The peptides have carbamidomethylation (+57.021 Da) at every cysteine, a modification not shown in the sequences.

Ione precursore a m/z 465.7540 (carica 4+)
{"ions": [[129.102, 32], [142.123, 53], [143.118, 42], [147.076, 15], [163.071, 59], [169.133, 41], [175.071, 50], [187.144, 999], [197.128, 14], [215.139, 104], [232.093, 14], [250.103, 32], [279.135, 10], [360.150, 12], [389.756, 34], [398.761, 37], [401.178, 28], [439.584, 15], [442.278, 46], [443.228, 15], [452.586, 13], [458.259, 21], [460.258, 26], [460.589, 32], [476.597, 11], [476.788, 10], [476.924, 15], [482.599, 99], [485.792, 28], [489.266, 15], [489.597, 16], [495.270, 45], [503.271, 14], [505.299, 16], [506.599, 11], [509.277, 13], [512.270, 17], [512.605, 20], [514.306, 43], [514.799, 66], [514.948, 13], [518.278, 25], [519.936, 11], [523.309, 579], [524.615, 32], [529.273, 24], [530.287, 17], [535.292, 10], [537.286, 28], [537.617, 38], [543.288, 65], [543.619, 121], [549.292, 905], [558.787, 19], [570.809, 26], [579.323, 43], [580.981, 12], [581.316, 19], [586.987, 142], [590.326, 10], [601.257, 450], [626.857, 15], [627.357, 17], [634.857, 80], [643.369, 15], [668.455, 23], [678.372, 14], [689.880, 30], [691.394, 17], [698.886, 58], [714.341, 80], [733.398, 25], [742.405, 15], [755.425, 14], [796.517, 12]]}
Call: TIAEERDKRLAAKQSSG
Estimated probability: 0.90
PTMs: none; Calculated mass: 1858.9861 Da; Intensity explained: 62%; Cleavages seen: 7 of 16; Precursor neutral mass: 1858.987 Da; Residues whose order the peaks leave open: A3-E4, R6-D7, K8-Q14, S16-G17
Explained peaks: 147.08 = internal SS-CO, 163.07 = y2, 175.07 = internal SS, 187.14 = a2, 197.13 = b2-H2O, 215.14 = b2, 232.09 = y3-H2O, 250.10 = y3, 360.15 = y4-H2O, 401.18 = internal ERD, 439.58 = y12³⁺, 482.60 = y13³⁺, 514.31 = y10-H2O²⁺, 514.80 = y10-NH3²⁺, 523.31 = y10²⁺, 529.27 = internal ERDK, 549.29 = y15³⁺, 586.99 = y16³⁺

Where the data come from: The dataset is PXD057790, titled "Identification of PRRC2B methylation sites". Taxon: Homo sapiens. Experimental condition: strain: HEK 293T; extract: chymotrypsin digest. The protease used was chymotrypsin. The measurements used Q Exactive as the mass spectrometer and HCD for fragmentation.